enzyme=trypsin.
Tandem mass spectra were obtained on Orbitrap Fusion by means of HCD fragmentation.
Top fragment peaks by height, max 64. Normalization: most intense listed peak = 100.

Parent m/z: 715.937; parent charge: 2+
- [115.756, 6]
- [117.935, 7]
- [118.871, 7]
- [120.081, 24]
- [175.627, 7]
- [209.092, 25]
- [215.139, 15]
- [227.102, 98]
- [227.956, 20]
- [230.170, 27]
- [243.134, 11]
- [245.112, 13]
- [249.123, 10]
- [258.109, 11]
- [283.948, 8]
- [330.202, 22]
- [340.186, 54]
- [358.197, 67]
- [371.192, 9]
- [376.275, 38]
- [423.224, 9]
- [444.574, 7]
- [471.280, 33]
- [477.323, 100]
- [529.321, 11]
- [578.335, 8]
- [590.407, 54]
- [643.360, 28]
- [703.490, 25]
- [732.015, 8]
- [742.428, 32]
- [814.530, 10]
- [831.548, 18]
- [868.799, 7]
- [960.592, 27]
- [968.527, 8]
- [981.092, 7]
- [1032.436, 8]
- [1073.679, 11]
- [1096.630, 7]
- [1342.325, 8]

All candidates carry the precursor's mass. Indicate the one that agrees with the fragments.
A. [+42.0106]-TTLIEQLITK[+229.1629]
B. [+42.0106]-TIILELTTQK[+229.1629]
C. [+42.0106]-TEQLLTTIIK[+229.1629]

A fits best.

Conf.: very high
Peak annotations:
  376.275 y1
  477.323 y2
  590.407 y3
  703.490 y4
  831.548 y5
  960.592 y6
  1073.679 y7
  245.112 b2
  358.197 b3
  471.280 b4
  814.530 y5-NH3
  227.102 b2-H2O
  340.186 b3-H2O
  330.202 a3
  215.139 int. TL
  243.134 int. IE
  258.109 int. EQ
  371.192 int. IEQ
  230.170 cleaved tag